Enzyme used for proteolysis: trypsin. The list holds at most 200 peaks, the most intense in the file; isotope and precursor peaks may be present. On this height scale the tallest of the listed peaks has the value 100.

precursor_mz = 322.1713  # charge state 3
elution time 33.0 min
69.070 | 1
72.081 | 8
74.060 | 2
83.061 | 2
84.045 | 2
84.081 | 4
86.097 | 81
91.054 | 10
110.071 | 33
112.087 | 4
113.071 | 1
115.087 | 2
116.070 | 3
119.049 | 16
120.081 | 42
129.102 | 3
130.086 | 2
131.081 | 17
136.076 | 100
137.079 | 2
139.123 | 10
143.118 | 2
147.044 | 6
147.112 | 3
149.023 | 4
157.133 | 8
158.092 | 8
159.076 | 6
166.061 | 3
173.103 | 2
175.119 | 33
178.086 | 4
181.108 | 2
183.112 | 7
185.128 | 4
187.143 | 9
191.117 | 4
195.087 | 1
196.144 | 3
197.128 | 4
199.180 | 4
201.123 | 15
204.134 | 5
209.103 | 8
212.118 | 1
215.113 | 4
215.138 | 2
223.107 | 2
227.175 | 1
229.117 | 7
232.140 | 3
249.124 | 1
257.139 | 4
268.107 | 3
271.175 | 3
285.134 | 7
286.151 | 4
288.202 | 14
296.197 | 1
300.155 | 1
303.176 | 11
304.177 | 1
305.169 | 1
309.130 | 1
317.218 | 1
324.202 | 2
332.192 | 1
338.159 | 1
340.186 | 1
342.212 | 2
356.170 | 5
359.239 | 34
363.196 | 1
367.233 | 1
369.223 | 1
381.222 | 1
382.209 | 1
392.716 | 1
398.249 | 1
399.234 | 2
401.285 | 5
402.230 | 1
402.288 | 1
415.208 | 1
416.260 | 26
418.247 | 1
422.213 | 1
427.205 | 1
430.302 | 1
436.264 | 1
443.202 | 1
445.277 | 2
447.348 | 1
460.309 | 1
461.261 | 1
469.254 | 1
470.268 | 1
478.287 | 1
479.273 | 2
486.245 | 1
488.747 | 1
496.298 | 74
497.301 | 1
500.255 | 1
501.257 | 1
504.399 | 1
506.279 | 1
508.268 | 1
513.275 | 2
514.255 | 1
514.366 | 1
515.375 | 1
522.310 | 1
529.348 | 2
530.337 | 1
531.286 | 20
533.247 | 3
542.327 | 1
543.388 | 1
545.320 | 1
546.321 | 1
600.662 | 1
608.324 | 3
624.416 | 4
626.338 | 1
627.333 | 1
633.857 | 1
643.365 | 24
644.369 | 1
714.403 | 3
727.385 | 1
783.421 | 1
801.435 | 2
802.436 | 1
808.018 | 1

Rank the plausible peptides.
YSAFHAIR
Reliability: 99%

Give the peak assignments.
y1 at 175.119, y2 at 288.202, y3 at 359.239, y4 at 496.298, y5 at 643.365, y6 at 714.403, y7 at 801.435, y1-NH3 at 158.092, y2-NH3 at 271.175, y3-NH3 at 342.212, y4-H2O at 478.287, y4-NH3 at 479.273, y5-NH3 at 626.338, y7-H2O at 783.421, a2 at 223.107, internal SA-CO at 131.081, internal AI-CO at 157.133, internal SA at 159.076, internal HA-CO at 181.108, internal AI at 185.128, internal HA at 209.103, internal FH-CO at 257.139, internal FH at 285.134, internal AFH at 356.170, internal AFHA at 427.205, internal SAFH at 443.202, internal FHAI at 469.254, Imm-L/I at 86.097, Imm-H at 110.071, Imm-R-NH3 at 112.087, Imm-F at 120.081, Imm-Y at 136.076, Imm-Y M+1 at 137.079, y4 M+1 at 497.301, y5 M+1 at 644.369, y7 M+1 at 802.436

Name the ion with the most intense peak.
The peak at m/z 136.076 is assigned to Imm-Y, which represents the immonium ion of tyrosine.

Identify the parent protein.
Large ribosomal subunit protein eL13 (RPL13, Q95043), residues 175 to 182 (other genes whose proteins hold it: 2).

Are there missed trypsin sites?
No.

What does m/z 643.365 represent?
Peak m/z 643.365 -> y5: the last 5 residues (FHAIR), charge 1+.